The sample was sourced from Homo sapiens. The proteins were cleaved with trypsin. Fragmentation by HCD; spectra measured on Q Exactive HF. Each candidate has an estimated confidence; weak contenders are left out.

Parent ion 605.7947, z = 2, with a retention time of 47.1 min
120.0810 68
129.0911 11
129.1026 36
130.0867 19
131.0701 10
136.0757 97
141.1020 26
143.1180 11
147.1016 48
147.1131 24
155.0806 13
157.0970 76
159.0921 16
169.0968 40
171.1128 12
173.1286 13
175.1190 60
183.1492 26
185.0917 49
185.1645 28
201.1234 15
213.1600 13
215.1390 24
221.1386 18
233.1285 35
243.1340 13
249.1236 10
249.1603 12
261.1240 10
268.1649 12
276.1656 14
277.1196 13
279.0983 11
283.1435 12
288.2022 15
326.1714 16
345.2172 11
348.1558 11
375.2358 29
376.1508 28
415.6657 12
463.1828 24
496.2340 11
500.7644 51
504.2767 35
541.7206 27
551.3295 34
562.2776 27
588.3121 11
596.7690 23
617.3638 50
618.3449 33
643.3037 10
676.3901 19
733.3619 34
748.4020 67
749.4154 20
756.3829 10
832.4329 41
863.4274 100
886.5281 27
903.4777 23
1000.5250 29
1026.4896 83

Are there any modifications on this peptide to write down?
No reportable modification.

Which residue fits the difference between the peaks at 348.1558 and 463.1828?
A residue mass of 115.0269, that of aspartate (D), matches the observed gap of 115.0270.

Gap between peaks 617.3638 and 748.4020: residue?
The spacing comes out at 131.0382. That corresponds to methionine (M), residue mass 131.0405.

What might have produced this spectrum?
{"SPYDMLESIR": "99%"}

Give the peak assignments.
[(863.4274, "y7"), (136.0757, "Y immonium"), (1026.4896, "y8"), (157.0970, "a2"), (748.4020, "y6"), (175.1190, "y1"), (617.3638, "y5"), (185.0917, "b2"), (233.1285, "PY-CO internal"), (504.2767, "y4"), (375.2358, "y3"), (376.1508, "PYD internal"), (562.2776, "y9++"), (215.1390, "LE-CO internal"), (463.1828, "b4"), (201.1234, "SI internal"), (288.2022, "y2"), (173.1286, "SI-CO internal"), (243.1340, "LE internal"), (348.1558, "b3"), (279.0983, "YD internal"), (261.1240, "PY internal")]